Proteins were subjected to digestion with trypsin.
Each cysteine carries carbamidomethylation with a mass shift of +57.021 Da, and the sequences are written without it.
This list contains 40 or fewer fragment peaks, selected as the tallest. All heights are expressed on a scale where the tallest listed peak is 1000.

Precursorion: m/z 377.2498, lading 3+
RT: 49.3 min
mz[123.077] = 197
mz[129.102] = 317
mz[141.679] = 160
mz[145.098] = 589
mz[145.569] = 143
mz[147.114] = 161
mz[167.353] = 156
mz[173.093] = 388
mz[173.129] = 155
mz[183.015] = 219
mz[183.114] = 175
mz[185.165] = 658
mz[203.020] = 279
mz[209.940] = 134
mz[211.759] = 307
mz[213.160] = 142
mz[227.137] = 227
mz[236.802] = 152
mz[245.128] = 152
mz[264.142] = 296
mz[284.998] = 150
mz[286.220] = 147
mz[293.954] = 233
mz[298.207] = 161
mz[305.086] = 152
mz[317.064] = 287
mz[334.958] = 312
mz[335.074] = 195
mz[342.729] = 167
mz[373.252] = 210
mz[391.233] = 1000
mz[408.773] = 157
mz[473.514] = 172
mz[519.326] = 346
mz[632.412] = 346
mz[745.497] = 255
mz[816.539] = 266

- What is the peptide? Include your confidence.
  LVTAIIKPFK (99%)

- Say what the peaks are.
  - 391.233: y3
- 185.165: a2
- 519.326: y4
- 632.412: y5
- 129.102: y1-H2O
- 816.539: y7
- 745.497: y6
- 373.252: y6^2+
- 147.114: y1
- 408.773: y7^2+
- 213.160: b2

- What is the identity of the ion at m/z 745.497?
  m/z 745.497 is y6: the last 6 residues (IIKPFK), charge 1+.

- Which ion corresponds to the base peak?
  You are looking at y3 at m/z 391.233, which corresponds to the last 3 residues (PFK), charge 1+.

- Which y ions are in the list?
  y1, y3, y4, y5, y6 and y7.

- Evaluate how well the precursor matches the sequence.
  The m/z calculates to 377.2496, so the error is +0.4 ppm.